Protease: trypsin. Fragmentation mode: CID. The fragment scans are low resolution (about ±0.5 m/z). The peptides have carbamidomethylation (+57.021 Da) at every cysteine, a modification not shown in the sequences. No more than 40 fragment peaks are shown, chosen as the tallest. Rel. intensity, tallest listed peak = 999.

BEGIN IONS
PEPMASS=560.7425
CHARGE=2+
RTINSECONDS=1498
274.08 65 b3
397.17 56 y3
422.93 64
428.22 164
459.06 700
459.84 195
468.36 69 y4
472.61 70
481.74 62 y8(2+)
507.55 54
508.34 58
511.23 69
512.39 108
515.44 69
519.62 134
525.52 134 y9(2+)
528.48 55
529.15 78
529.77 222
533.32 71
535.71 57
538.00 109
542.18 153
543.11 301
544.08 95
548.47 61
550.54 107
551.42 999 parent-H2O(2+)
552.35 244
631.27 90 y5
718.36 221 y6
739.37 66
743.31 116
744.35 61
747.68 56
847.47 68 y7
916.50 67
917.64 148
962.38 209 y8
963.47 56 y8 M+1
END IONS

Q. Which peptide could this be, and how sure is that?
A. ASDESYASYK 0.99

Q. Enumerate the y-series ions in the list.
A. y3, y4, y5, y6, y7, y8 and y9.